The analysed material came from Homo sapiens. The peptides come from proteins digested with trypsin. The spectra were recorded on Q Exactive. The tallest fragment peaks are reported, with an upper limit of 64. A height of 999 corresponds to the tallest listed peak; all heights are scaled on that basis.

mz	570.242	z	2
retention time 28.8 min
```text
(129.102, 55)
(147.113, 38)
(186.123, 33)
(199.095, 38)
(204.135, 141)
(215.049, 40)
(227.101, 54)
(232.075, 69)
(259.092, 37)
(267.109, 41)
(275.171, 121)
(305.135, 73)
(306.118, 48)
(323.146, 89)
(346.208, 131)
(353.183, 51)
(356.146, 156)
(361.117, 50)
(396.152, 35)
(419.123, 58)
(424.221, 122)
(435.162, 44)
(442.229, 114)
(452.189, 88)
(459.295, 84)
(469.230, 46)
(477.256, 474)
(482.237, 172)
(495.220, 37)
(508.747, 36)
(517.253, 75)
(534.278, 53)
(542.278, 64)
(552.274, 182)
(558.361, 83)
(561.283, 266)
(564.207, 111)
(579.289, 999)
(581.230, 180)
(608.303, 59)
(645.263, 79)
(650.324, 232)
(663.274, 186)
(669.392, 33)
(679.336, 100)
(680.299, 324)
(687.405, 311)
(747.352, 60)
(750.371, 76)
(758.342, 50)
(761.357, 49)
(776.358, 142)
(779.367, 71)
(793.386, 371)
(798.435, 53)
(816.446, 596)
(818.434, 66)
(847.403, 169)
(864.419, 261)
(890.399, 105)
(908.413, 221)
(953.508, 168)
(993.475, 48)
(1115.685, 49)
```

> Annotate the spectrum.
  482.24 y5
  579.29 y6 +P
  650.32 y7 +A
  779.37 y8 +E
  908.41 y9 +E
  232.08 b2 +AC(+57.02)
  361.12 b3 +E
  561.28 y6-18
  761.36 y8-18
  890.40 y9-18
  353.18 APPS internal
  419.12 C(+57.02)EE internal
  424.22 PPSAA internal

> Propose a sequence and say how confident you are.
AC(+57.02)EEAPPSAAH (prob. 99%)

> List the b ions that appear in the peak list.
b2 and b3.

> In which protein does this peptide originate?
Cartilage intermediate layer protein 1 (CILP, O75339), residues 901 to 911.

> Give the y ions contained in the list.
y5, y6, y7, y8 and y9.